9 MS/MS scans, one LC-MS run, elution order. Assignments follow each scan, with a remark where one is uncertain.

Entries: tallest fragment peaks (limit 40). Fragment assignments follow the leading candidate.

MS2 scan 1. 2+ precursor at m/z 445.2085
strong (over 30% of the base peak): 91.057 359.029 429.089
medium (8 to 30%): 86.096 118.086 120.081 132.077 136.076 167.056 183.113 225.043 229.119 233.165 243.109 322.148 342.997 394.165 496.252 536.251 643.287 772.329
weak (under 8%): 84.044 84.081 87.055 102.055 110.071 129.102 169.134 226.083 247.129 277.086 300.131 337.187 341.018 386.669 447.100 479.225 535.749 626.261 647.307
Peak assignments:
  118.086 y1
  247.129 y2
  394.165 y3
  647.307 y6
  243.109 b2
  300.131 b3
  496.252 b5
  643.287 b6
  772.329 b7
  229.119 y2-H2O
  226.083 b2-NH3
  479.225 b5-NH3
  626.261 b6-NH3
  87.055 a1
  84.044 imm(E-H2O)
  102.055 imm(E)
What it could be:
1. NQGPVM(+15.99)EV (high, 99%)
Monoisotopic mass: 888.4011 Da
Precursor mass error: +1.5 ppm
Share of listed intensity explained: 29%
Backbone bonds with an ion: 5 of 7
Observed mass: 888.402 Da
Residues whose order the peaks leave open: N1-Q2, P4-V5

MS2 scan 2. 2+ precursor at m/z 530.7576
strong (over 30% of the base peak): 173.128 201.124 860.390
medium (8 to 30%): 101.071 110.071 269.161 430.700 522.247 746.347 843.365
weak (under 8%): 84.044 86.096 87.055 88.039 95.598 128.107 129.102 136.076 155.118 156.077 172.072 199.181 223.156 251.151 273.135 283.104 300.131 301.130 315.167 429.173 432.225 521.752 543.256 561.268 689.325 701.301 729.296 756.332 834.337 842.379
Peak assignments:
  269.161 y2
  432.225 y3
  561.268 y4
  689.325 y5
  746.347 y6
  860.390 y7
  430.700 y7 2+
  201.124 b2
  315.167 b3
  251.151 y2-H2O
  543.256 y4-H2O
  842.379 y7-H2O
  843.365 y7-NH3
  173.128 a2
  521.752 precursor-H2O 2+
  522.247 precursor-NH3 2+
  172.072 int. NG
  273.135 int. YH-CO
  300.131 int. NGQ
  301.130 int. YH
  429.173 int. NGQE
  84.044 imm(E-H2O)
  86.096 imm(L/I)
  87.055 imm(N)
  101.071 imm(Q)
  110.071 imm(H)
  136.076 imm(Y)
What it could be:
1. TVNGQEYHL (high, 99%)
Monoisotopic mass: 1059.4985 Da
Precursor mass error: +2.0 ppm
Share of listed intensity explained: 89%
Backbone bonds with an ion: 6 of 8
Observed mass: 1059.501 Da
Residues whose order the peaks leave open: T1-V2, H8-L9

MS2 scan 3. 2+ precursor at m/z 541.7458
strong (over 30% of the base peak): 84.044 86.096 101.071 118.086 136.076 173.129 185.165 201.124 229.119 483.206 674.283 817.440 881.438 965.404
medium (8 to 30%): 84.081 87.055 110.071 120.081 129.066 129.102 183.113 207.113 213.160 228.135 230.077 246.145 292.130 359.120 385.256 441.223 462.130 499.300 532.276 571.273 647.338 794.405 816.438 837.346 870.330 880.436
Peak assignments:
  118.086 y1
  246.145 y2
  870.330 y7
  213.160 b2
  571.273 b5
  674.283 b6
  837.346 b7
  965.404 b8
  228.135 y2-H2O
  229.119 y2-NH3
  185.165 a2
  230.077 int. ND
  292.130 int. YQ
  359.120 int. NDE
  462.130 int. NDEC
  84.044 imm(E-H2O)
  86.096 imm(L/I)
  87.055 imm(N)
  101.071 imm(Q)
  136.076 imm(Y)
What it could be:
1. VINDECYQV (high, 99%)
Monoisotopic mass: 1081.4750 Da
Precursor mass error: +1.9 ppm
Share of listed intensity explained: 59%
Backbone bonds with an ion: 5 of 8
Observed mass: 1081.477 Da
Residues whose order the peaks leave open: V1-I2, N3-E5

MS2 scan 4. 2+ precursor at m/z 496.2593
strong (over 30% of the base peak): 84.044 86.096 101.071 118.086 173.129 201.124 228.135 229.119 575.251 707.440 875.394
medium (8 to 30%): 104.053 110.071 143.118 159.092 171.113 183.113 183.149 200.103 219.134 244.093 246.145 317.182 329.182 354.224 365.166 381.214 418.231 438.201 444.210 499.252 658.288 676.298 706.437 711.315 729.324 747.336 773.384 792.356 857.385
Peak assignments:
  118.086 y1
  219.134 y2
  773.384 b7
  201.124 y2-H2O
  101.071 a1
  84.044 imm(Q-NH3)
What it could be:
1. QSYPTPVTV (low, 60%)
2. YEALPAGATV (very low, 5%)
Observed mass: 990.504 Da
Likely interfering peptide: SIQDMTAQV (2+, m/z 496.74): y2 246.145, y3 317.182, b3 329.182, y4 418.231, b4 444.210, b5 575.251, b6 676.298, b7 747.336, y7 792.356, b8 875.394

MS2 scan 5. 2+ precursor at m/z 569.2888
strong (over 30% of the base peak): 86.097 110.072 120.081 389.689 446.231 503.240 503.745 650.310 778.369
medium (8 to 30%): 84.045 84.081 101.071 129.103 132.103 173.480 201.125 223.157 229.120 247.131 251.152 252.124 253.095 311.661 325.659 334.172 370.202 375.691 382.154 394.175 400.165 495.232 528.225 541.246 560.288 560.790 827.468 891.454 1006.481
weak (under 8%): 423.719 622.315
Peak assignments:
  132.103 y1
  247.131 y2
  251.152 b2
  503.240 b4
  252.124 b4 2+
  650.310 b5
  325.659 b5 2+
  778.369 b6
  389.689 b6 2+
  891.454 b7
  446.231 b7 2+
  1006.481 b8
  503.745 b8 2+
  229.120 y2-H2O
  370.202 b3-H2O
  495.232 b8-NH3 2+
  223.157 a2
  622.315 a5
  560.288 precursor-H2O 2+
  253.095 int. HD
  400.165 int. HDF
  528.225 int. HDFQ
  84.045 imm(Q-NH3)
  86.097 imm(L/I)
  101.071 imm(Q)
  110.072 imm(H)
  120.081 imm(F)
  560.790 precursor-H2O 2+ isotope
What it could be:
1. HIHDFQIDL (high, 99%)
Monoisotopic mass: 1136.5615 Da
Precursor mass error: +1.4 ppm
Share of listed intensity explained: 83%
Backbone bonds with an ion: 6 of 8
Observed mass: 1136.563 Da
Residues whose order the peaks leave open: H1-I2, H3-D4

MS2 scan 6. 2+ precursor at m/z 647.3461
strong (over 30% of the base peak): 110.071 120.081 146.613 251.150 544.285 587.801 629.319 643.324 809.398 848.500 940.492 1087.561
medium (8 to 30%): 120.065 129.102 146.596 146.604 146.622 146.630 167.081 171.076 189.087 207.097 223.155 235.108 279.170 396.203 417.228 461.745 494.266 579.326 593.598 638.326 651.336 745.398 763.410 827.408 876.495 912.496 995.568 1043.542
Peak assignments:
  279.170 y2
  1043.542 y9
  251.150 b2
  396.203 b3-H2O
  223.155 a2
  110.071 imm(H)
  120.081 imm(F)
What it could be:
1. HLYDKGSTIFL (low, 60%)
Observed mass: 1292.678 Da
Likely interfering peptide: RM(+15.99)LPEPSLFST (2+, m/z 647.33): y1 120.065, y2 207.097, b3 417.228, b5 643.324, y6 651.336, b7 827.408, b8 940.492, b9 1087.561

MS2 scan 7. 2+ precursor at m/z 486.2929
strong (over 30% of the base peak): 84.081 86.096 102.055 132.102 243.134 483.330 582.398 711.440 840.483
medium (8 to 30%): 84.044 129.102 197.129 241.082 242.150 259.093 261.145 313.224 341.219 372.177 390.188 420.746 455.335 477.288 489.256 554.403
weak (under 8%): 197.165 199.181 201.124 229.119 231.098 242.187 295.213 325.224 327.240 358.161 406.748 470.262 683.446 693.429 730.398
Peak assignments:
  132.102 y1
  261.145 y2
  390.188 y3
  489.256 y4
  730.398 y7
  242.187 b2
  313.224 b3
  483.330 b5
  582.398 b6
  711.440 b7
  840.483 b8
  420.746 b8 2+
  243.134 y2-H2O
  372.177 y3-H2O
  295.213 b3-H2O
  693.429 b7-H2O
  455.335 a5
  554.403 a6
  683.446 a7
  477.288 precursor-H2O 2+
  201.124 int. VE-CO
  229.119 int. VE
  231.098 int. EE-CO
  241.082 int. EE-H2O
  242.150 int. LAG
  259.093 int. EE
  341.219 int. AGLV
  358.161 int. VEE
  84.044 imm(E-H2O)
  84.081 imm(K-NH3)
  86.096 imm(L/I)
  102.055 imm(E)
What it could be:
1. KLAGLVEEL (high, 99%)
Monoisotopic mass: 970.5699 Da
Precursor mass error: +1.4 ppm
Share of listed intensity explained: 92%
Backbone bonds with an ion: 6 of 8
Observed mass: 970.571 Da
Residues whose order the peaks leave open: K1-L2, G4-L5

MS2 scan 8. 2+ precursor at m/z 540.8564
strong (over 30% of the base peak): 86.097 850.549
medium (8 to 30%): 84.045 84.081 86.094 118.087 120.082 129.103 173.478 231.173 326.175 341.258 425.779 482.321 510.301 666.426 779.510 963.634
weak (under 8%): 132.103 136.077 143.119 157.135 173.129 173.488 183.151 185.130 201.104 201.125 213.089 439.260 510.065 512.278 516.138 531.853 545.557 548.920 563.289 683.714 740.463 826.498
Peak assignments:
  118.087 y1
  231.173 y2
  740.463 y7
  341.258 b3
  666.426 b6
  779.510 b7
  850.549 b8
  425.779 b8 2+
  963.634 b9
  482.321 b9 2+
  531.853 precursor-H2O 2+
  157.135 int. LA-CO
  185.130 int. LA
  213.089 int. PD
  326.175 int. PDL
  439.260 int. PDLL
  510.301 int. PDLLA
  84.081 imm(K-NH3)
  86.097 imm(L/I)
What it could be:
1. KLVPDLLAIV (high, 99%)
Monoisotopic mass: 1079.6954 Da
Precursor mass error: +2.6 ppm
Share of listed intensity explained: 73%
Backbone bonds with an ion: 5 of 9
Observed mass: 1079.698 Da
Residues whose order the peaks leave open: K1-V3, P4-L6

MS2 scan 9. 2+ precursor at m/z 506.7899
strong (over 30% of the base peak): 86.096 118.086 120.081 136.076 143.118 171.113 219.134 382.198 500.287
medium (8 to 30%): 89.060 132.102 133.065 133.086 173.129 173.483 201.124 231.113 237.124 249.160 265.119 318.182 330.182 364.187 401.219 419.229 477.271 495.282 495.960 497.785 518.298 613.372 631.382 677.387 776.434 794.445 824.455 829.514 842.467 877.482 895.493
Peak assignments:
  118.086 y1
  219.134 y2
  382.198 y3
  495.282 y4
  842.467 y7
  171.113 b2
  318.182 b3
  419.229 b4
  518.298 b5
  631.382 b6
  794.445 b7
  895.493 b8
  201.124 y2-H2O
  364.187 y3-H2O
  477.271 y4-H2O
  677.387 y6-H2O
  824.455 y7-H2O
  401.219 b4-H2O
  500.287 b5-H2O
  613.372 b6-H2O
  776.434 b7-H2O
  877.482 b8-H2O
  143.118 a2
  497.785 precursor-H2O 2+
  237.124 int. YT-CO
  265.119 int. YT
  86.096 imm(L/I)
  120.081 imm(F)
  136.076 imm(Y)
What it could be:
1. GLFTVLYTV (high, 99%)
Monoisotopic mass: 1011.5641 Da
Precursor mass error: +1.1 ppm
Share of listed intensity explained: 84%
Backbone bonds with an ion: 7 of 8
Observed mass: 1011.565 Da
Residues whose order the peaks leave open: G1-L2

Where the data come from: This sample is of Homo sapiens origin. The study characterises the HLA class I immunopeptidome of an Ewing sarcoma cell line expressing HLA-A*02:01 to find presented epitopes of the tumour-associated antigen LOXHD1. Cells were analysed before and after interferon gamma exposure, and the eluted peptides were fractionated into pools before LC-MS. HLA-I complexes from SK-N-MC/HLA-A*02:01 cells were immunoprecipitated (bb7.2 then w6/32) and acid-eluted. Peptides were fractionated on monolithic C18 RP-HPLC into pools, then analysed label-free on an Orbitrap Fusion. Sample details: run type: fraction series; strain: SK-N-MC expressing HLA-A*02:01; material: cells; health: Ewing sarcoma; treatment: interferon gamma; dose: 100 IU/mL; time: 24 h; extract: HLA class I peptides (bb7.2 immunoprecipitation); fraction: 5. Prep note: protease digestion skipped. Fragmentation was carried out by HCD, with Orbitrap Fusion as the instrument.